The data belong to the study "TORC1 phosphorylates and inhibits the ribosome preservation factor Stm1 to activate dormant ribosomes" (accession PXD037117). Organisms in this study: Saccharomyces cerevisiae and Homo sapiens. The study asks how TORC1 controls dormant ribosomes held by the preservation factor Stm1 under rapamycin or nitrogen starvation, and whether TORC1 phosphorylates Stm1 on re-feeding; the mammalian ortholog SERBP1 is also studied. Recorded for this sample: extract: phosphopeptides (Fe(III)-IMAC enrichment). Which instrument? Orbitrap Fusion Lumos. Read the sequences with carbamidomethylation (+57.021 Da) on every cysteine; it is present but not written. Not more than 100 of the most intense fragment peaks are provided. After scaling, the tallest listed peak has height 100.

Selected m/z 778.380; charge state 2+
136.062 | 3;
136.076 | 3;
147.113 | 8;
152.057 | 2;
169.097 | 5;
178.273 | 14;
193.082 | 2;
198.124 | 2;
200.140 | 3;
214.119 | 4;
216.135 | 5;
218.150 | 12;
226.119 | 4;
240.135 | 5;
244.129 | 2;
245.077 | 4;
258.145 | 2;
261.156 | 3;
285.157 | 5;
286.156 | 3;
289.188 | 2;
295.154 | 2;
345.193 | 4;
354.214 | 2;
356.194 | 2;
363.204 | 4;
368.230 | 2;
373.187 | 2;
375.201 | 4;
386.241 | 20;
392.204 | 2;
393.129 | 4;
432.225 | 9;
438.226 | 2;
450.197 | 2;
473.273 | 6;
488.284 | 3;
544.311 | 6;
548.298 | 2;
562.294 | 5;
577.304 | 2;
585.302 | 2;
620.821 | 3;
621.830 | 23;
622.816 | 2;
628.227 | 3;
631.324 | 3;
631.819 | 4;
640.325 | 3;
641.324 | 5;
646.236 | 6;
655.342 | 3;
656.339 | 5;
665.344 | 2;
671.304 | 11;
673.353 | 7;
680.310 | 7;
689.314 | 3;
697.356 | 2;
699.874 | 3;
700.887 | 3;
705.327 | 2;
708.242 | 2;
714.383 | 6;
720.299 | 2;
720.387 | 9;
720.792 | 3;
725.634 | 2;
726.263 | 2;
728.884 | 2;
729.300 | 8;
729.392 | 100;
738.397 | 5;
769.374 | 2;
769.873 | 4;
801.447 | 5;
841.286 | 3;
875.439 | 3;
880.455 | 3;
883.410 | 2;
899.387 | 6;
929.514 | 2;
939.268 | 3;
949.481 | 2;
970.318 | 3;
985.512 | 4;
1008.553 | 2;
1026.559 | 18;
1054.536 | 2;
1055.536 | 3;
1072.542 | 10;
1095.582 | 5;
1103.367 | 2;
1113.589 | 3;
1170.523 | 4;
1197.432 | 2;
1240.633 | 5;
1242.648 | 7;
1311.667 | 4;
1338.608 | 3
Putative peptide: SKFS[+79.9663]PQKEASPAAK (confidence 99%)
Modified residues: phosphorylation on S4
Chemical formula: C65H107N18O24P
Bond coverage: 12 of 13
Neutral mass: 1554.745 Da
Peak labels: 729.392: parent-H3PO4^2+, 621.830: y12-H3PO4^2+, 386.241: y4, 1026.559: y10, 218.150: y2, 1072.542: b10-H3PO4, 432.225: b4-H3PO4, 147.113: y1, 1242.648: y12-H3PO4, 673.353: y7, 473.273: y5, 544.311: y6, 216.135: b2, 801.447: y8, 1095.582: y11-H3PO4, 240.135: int PAA, 1240.633: b12-H3PO4, 169.097: int PA, 641.324: int PQKEAS, 363.204: b3, 345.193: b3-H2O, 1170.523: b10, 769.873: parent-NH3^2+, 1311.667: b13-H3PO4, 985.512: b9-H3PO4, 226.119: int PQ, 620.821: b12-H3PO4^2+, 200.140: y2-H2O, 655.342: y7-H2O, 1338.608: b12, 354.214: int PQK, 769.374: parent-H2O^2+, 548.298: y11-H3PO4^2+, 883.410: b7, 1008.553: y10-H2O, 198.124: b2-H2O, 368.230: y4-H2O, 289.188: y3, 585.302: b11-H3PO4^2+, 929.514: y9, 705.327: b13^2+, 258.145: int KE